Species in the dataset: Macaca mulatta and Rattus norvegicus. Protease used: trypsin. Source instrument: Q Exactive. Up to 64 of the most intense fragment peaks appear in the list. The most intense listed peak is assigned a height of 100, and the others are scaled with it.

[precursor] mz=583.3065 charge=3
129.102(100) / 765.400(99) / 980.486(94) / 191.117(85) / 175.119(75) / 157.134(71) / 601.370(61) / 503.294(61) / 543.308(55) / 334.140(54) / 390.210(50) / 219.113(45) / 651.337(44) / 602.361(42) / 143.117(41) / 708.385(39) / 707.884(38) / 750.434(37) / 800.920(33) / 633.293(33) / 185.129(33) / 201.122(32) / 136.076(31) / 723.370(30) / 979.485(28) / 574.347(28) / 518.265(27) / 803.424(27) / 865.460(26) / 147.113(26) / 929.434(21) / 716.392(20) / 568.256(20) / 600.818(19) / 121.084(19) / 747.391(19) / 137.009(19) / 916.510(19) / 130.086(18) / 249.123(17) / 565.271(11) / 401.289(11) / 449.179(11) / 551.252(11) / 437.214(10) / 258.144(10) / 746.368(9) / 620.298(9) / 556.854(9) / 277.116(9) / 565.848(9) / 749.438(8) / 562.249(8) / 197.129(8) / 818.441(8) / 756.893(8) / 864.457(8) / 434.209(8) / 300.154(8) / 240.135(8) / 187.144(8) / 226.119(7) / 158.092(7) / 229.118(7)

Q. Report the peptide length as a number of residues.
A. 16 residues.

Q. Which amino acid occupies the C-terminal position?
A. Arginine (R)

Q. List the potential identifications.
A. FADLTDAAARN[+0.9840]AELLR (98%)

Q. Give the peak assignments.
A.
158.09: y(1)-NH3
175.12: y(1)
191.12: a(2)
219.11: b(2)
300.15: internal ADL
334.14: b(3)
401.29: y(3)
543.31: y(10)(2+)
565.27: b(11)-H2O(2+)
600.82: y(11)(2+)
601.37: y(5)
651.34: y(12)(2+)
707.88: y(13)(2+)
708.39: y(13)(2+) isotope
716.39: y(6)
756.89: y(14)-NH3(2+)
765.40: y(14)(2+)
800.92: y(15)(2+)